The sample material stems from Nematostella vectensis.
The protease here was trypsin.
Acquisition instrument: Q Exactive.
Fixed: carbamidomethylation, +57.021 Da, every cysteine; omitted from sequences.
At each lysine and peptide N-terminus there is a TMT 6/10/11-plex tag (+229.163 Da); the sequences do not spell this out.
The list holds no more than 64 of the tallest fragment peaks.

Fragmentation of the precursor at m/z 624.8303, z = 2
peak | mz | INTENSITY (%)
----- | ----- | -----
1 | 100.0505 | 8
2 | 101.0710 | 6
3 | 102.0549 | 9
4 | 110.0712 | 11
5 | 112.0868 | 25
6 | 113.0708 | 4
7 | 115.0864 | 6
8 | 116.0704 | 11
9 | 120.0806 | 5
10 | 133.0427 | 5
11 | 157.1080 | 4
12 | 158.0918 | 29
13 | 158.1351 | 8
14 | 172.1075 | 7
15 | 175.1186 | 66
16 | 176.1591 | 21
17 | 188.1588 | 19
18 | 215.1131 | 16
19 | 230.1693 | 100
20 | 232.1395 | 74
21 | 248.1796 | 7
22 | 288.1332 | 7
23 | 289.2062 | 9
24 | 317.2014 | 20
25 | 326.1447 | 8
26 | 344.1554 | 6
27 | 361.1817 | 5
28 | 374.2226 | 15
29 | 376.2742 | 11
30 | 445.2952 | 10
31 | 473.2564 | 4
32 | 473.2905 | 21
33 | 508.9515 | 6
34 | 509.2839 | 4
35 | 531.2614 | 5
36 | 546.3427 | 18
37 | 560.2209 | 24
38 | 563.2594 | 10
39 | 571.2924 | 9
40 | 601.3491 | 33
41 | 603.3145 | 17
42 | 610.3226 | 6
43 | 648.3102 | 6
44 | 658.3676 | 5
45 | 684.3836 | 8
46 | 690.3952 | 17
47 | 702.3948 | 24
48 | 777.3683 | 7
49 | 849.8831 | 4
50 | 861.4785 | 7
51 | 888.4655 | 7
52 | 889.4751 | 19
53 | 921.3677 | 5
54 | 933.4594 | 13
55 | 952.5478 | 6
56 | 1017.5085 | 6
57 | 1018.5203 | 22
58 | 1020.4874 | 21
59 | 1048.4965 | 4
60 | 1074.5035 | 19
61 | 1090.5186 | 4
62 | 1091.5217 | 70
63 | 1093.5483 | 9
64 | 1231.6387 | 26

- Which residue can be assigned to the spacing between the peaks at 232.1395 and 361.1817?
  Delta = 129.0422; match: glutamate (E) (residue mass 129.0426).

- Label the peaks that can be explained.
  175.12 [y1 +R] | 232.14 [y2 +G] | 361.18 [y3 +E] | 648.31 [y5 +TW] | 317.20 [b1 +S] | 374.22 [b2 +G] | 473.29 [b3 +V] | 601.35 [b4 +Q] | 702.39 [b5 +T] | 1017.51 [b7 +WE] | 157.11 [y1-H2O] | 158.09 [y1-NH3] | 215.11 [y2-NH3] | 344.16 [y3-NH3] | 684.38 [b5-H2O] | 289.21 [a1] | 445.30 [a3] | 101.07 [imm. Q] | 102.05 [imm. E] | 112.09 [imm. R-NH3] | 230.17 [whole tag]

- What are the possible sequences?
  SGVQTWEGR
ID confidence: almost certain, 99%

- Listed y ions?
  y1, y2, y3 and y5.

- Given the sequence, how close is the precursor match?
  The theoretical m/z is 624.8303, which gives an error of -0.1 ppm.

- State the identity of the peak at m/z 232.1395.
  The ion y2 gives the peak at m/z 232.1395; it corresponds to the last 2 residues (GR), charge 1+.